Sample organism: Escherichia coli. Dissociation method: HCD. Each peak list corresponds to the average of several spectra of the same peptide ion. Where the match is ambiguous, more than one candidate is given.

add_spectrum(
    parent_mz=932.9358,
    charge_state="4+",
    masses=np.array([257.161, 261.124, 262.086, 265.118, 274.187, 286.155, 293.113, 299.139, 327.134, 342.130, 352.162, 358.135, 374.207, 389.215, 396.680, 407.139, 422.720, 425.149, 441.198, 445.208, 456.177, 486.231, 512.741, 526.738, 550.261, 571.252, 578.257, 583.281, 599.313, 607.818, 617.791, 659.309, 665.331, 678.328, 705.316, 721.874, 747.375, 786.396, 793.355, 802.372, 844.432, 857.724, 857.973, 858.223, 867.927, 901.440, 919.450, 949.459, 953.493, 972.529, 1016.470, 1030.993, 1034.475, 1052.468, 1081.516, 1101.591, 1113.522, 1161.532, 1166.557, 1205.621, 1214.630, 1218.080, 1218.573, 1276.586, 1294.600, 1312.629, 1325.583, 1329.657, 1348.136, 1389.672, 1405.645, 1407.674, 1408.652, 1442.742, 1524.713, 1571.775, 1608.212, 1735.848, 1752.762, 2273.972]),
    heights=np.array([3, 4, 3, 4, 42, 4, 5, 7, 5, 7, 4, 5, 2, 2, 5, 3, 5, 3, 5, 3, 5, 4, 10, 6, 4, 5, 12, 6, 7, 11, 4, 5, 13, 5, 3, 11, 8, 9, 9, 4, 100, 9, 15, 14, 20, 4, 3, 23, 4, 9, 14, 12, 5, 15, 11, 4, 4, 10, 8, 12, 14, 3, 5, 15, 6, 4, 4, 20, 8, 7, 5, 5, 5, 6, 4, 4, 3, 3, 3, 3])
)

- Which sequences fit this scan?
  {"EIPDEVHVDPYLC[Carbamidomethyl]TYYYEIN[Deamidated]NQKPPFNDVR": "firm, 98%"}

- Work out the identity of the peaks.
  274.187 y2, 389.215 y3, 747.375 y6, 844.432 y7, 422.720 y7(2+), 972.529 y8, 1214.630 y10, 607.818 y10(2+), 1329.657 y11, 665.331 y11(2+), 1442.742 y12, 721.874 y12(2+), 1571.775 y13, 786.396 y13(2+), 867.927 y14(2+), 949.459 y15(2+), 1030.993 y16(2+), 1081.516 y17(2+), 1161.532 y18(2+), 1218.080 y19(2+), 1348.136 y21(2+), 1405.645 y22(2+), 919.450 b8, 1034.475 b9, 1294.600 b11, 1407.674 b12, 257.161 y2-NH3, 486.231 y4-NH3, 1312.629 y11-NH3, 802.372 b7-H2O, 901.440 b8-H2O, 1016.470 b9-H2O, 1113.522 b10-H2O, 1276.586 b11-H2O, 1389.672 b12-H2O, 261.124 internal PY, 262.086 internal C[Carbamidomethyl]T, 265.118 internal TY, 293.113 internal YE, 299.139 internal YY-CO, 327.134 internal YY, 342.130 internal PDE, 352.162 internal HVD, 358.135 internal N[Deamidated]NQ, 374.207 internal PYL, 407.139 internal C[Carbamidomethyl]TY-H2O, 425.149 internal C[Carbamidomethyl]TY, 441.198 internal PDEV, 456.177 internal YYE, 571.252 internal PPFND, 578.257 internal PDEVH, 1218.573 y19(2+) M+1

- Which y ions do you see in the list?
  y2, y3, y6, y7, y8, y10, y11, y12, y13, y14, y15, y16, y17, y18, y19, y21 and y22.

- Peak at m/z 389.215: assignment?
  The peak at m/z 389.215 is the ion y3, which here means the last 3 residues (DVR), charge 1+.

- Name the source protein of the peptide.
  Periplasmic oligopeptide-binding protein OppA (oppA, P23843), residues 285 to 314.

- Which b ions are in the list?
  b8, b9, b11 and b12.